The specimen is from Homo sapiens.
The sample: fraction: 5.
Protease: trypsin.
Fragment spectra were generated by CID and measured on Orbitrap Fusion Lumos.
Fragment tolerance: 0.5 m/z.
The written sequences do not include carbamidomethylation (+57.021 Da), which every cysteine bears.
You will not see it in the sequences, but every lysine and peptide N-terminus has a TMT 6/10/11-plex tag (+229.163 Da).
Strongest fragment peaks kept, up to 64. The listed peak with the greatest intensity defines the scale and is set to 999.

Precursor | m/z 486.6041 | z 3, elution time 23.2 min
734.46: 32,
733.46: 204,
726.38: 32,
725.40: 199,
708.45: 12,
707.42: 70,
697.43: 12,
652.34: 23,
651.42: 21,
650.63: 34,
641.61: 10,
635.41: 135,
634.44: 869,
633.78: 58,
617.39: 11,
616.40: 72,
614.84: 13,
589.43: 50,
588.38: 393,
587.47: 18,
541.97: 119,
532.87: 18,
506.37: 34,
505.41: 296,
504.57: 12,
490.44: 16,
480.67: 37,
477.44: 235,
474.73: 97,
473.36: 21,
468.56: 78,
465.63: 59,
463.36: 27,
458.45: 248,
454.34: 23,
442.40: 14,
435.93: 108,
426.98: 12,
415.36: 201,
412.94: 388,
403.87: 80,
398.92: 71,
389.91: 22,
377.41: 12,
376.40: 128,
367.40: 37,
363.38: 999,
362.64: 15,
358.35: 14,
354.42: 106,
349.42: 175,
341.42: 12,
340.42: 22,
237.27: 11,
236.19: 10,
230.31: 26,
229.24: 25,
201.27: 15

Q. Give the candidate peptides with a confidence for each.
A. TAADHVEEK, high, 99%

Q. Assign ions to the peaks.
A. {"354.42": "b5-H2O++", "363.38": "b5++", "367.40": "y4++", "376.40": "y1", "377.41": "y1 13C", "403.87": "b6-H2O++", "412.94": "b6++", "435.93": "y5++", "473.36": "b3", "477.44": "b7++", "505.41": "y2", "506.37": "y2 13C", "541.97": "b8++", "588.38": "b4", "589.43": "b4 13C", "616.40": "y3-H2O", "617.39": "y3-H2O 13C", "634.44": "y3", "635.41": "y3 13C", "707.42": "b5-H2O", "708.45": "b5-H2O 13C", "725.40": "b5", "726.38": "b5 13C", "733.46": "y4", "734.46": "y4 13C"}

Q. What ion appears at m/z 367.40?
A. Identity of m/z 367.40: y4++ - the last 4 residues (VEEK), charge 2+.

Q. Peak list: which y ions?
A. y1, y2, y3, y4 and y5.

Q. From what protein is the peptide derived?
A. Rab GTPase-binding effector protein 1 (RABEP1, Q15276), residues 693 to 701.